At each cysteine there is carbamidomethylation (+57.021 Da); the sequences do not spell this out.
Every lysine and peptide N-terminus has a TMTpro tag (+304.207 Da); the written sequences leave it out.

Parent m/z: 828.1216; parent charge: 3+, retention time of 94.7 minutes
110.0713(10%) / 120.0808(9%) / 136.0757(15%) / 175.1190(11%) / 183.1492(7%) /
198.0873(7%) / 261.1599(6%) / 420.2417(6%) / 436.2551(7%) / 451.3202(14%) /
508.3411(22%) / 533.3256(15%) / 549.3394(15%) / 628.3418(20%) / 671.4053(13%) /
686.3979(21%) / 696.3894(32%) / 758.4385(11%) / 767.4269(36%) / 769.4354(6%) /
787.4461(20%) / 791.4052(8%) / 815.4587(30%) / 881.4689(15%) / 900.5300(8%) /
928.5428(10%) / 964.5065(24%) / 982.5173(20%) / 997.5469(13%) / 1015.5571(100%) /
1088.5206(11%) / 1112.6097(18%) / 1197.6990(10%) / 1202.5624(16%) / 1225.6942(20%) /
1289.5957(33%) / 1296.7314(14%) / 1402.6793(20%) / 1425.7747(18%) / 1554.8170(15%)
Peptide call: MIHTLDPLAEELGSYGK (almost certain, 99%)
Chemical formula: C99[13C]14H182N22[15N]4O33S
Calculated mass: 2481.3434 Da
Precursor error: -0.2 ppm
Share of listed intensity explained: 58%
Backbone bonds with an ion: 16 of 16
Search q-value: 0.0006
Protein's organism: Rattus norvegicus
Observed mass: 2481.343 Da
Marked peaks:
110.0713(10%) = immonium H / 120.0808(9%) = ? / 136.0757(15%) = immonium Y / 175.1190(11%) = ? / 183.1492(7%) = ? /
198.0873(7%) = ? / 261.1599(6%) = ? / 420.2417(6%) = ? / 436.2551(7%) = b1 / 451.3202(14%) = y1 /
508.3411(22%) = y2 / 533.3256(15%) = ? / 549.3394(15%) = b2 / 628.3418(20%) = ? / 671.4053(13%) = y3 /
686.3979(21%) = b3 / 696.3894(32%) = ? / 758.4385(11%) = y4 / 767.4269(36%) = ? / 769.4354(6%) = b4-H2O /
787.4461(20%) = b4 / 791.4052(8%) = ? / 815.4587(30%) = y5 / 881.4689(15%) = ? / 900.5300(8%) = b5 /
928.5428(10%) = y6 / 964.5065(24%) = ? / 982.5173(20%) = ? / 997.5469(13%) = b6-H2O / 1015.5571(100%) = b6 /
1088.5206(11%) = ? / 1112.6097(18%) = b7 / 1197.6990(10%) = a8 / 1202.5624(16%) = ? / 1225.6942(20%) = b8 /
1289.5957(33%) = ? / 1296.7314(14%) = b9 / 1402.6793(20%) = ? / 1425.7747(18%) = b10 / 1554.8170(15%) = b11

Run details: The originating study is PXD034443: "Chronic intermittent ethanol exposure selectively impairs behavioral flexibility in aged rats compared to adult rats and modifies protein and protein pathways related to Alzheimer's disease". Biological source: Rattus norvegicus. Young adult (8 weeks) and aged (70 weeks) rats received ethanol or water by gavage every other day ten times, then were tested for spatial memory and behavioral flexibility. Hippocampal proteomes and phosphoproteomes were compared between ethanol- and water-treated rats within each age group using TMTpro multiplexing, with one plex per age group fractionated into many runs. Recorded for this sample: material: hippocampus; time: young adult (8 weeks old at start); tmt mix: ethanol gavage and water gavage rats; fraction: 4. Cleavage enzyme: trypsin. Mass spectrometer: Q Exactive HF.